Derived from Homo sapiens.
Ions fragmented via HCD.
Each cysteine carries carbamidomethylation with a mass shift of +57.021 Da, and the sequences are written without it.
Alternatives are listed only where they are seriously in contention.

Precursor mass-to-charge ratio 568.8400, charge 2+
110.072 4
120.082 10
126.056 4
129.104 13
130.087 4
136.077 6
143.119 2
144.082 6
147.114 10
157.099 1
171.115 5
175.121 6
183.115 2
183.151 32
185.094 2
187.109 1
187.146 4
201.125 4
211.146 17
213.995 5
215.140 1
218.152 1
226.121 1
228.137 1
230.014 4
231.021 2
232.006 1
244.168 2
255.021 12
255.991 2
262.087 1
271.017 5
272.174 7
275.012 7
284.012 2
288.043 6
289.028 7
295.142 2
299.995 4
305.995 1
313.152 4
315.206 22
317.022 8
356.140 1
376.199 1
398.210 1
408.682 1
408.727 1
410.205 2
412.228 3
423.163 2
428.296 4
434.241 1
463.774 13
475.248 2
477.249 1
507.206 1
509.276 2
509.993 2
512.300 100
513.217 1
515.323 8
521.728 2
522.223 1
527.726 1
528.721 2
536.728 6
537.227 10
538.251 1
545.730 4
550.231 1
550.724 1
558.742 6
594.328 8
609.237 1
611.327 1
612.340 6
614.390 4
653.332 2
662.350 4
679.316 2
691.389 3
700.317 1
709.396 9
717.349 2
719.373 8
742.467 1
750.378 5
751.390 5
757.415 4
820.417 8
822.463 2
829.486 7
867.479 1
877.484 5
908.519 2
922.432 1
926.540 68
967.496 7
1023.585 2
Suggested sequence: LPPSQVSLPAK, 0.99
Molecular formula: C52H89N13O15; Error: +4.7 ppm; Source protein: Regulator of G-protein signaling 3 (RGS3, P49796); Residues: 817-827; Taxon: Homo sapiens; Order not fixed by the main ion series: S4-Q5
Assigned peaks: 129.104 y1-H2O+; 130.087 y1-NH3+; 147.114 y1+; 157.099 int(PS-CO); 183.151 a2+; 185.094 int(PS); 187.109 int(VS); 201.125 y2-NH3+; 211.146 b2+; 218.152 y2+; 228.137 int(QV); 295.142 int(PSQ-H2O); 313.152 int(PSQ); 315.206 y3+; 410.205 int(PPSQ); 463.774 y9++; 509.276 int(PPSQV); 512.300 y10++; 515.323 y5+; 612.340 int(PSQVSL); 614.390 y6+; 691.389 b7-H2O+; 709.396 b7+; 829.486 y8+; 926.540 y9+; 1023.585 y10+